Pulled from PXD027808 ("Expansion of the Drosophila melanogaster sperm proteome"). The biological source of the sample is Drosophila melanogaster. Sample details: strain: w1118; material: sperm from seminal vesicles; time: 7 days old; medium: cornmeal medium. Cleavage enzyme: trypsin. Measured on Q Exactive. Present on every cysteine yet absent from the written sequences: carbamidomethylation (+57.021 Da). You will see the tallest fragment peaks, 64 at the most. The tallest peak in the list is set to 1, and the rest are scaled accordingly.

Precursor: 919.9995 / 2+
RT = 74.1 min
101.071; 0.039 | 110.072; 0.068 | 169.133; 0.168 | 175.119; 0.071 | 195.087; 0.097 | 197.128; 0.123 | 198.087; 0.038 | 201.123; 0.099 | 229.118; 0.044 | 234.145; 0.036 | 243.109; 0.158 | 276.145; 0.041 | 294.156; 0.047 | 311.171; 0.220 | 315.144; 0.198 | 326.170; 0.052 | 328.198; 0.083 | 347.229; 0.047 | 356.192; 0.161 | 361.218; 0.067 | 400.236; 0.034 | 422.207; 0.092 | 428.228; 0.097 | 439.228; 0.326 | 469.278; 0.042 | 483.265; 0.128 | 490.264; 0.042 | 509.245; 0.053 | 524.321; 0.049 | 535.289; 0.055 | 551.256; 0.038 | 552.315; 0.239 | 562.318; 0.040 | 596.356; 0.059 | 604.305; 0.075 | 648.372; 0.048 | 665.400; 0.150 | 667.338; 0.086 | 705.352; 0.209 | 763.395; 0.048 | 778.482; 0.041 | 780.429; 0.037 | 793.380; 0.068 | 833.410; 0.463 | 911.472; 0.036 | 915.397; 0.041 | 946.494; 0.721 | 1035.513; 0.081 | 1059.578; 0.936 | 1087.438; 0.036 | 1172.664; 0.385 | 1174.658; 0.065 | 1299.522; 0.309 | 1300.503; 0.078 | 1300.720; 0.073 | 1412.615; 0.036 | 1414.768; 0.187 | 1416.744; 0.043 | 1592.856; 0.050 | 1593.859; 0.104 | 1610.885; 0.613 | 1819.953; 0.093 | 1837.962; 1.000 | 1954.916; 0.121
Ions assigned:
175.119	y1 +R
361.218	y3 +SV
490.264	y4 +E
604.305	y5 +N
705.352	y6 +T
833.410	y7 +Q
946.494	y8 +I
1059.578	y9 +I
1172.664	y10 +I
1300.720	y11 +Q
1414.768	y12 +N
1610.885	y14 +PV
229.118	b2 +DI
326.170	b3 +P
667.338	b6 +VNQ
780.429	b7 +I
1592.856	y14-H2O
1593.859	y14-NH3
763.395	b7-NH3
201.123	a2
169.133	internal-PV-CO
197.128	internal-PV
243.109	internal-NQ
311.171	internal-PVN
356.192	internal-NQI
439.228	internal-PVNQ
469.278	internal-NQII
552.315	internal-PVNQI
665.400	internal-PVNQII
101.071	immonium Q
Proposed sequence: DIPVNQIIIQTNESVR
How sure: almost certain, 99%
PTMs: none | Formula: C79H135N23O27 | Mass error: -2.9 ppm | Matched intensity: 64% | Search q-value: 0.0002 | Organism: Drosophila melanogaster | Measured neutral mass: 1837.984 Da | Order not fixed by the main ion series: D1-I2, S14-V15